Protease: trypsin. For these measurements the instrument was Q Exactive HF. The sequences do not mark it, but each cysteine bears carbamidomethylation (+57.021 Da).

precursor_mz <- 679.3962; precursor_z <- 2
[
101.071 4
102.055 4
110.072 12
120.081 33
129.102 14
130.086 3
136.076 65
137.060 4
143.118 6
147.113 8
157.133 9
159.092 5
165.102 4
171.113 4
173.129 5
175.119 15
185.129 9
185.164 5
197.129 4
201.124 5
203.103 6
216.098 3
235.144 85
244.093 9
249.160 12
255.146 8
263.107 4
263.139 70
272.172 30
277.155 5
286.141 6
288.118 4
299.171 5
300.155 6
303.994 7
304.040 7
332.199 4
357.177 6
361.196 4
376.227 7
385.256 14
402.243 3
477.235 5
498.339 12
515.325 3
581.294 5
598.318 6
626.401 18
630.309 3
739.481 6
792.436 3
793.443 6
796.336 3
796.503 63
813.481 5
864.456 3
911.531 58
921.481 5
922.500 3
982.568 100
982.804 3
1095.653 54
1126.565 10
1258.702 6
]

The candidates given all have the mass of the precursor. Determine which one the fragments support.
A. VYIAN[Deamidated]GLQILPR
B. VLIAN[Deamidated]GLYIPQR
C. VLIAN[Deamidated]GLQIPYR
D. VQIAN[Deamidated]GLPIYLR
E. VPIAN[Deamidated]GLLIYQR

Answer: A
Ion matches (b and y): 12 for A, 2 for B, 2 for C, 2 for D and 3 for E.

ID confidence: 0.99
Peak labels:
* 175.119 = y1
* 272.172 = y2
* 385.256 = y3
* 498.339 = y4
* 626.401 = y5
* 739.481 = y6
* 796.503 = y7
* 911.531 = y8
* 982.568 = y9
* 1095.653 = y10
* 263.139 = b2
* 376.227 = b3
* 255.146 = y2-NH3
* 235.144 = a2
* 143.118 = GL-CO internal
* 157.133 = IA-CO internal
* 171.113 = GL internal
* 185.129 = IA internal
* 244.093 = AN[Deamidated]G internal
* 249.160 = YI-CO internal
* 277.155 = YI internal
* 286.141 = N[Deamidated]GL internal
* 299.171 = GLQ internal
* 300.155 = IAN[Deamidated] internal
* 357.177 = IAN[Deamidated]G internal
* 101.071 = immonium Q
* 136.076 = immonium Y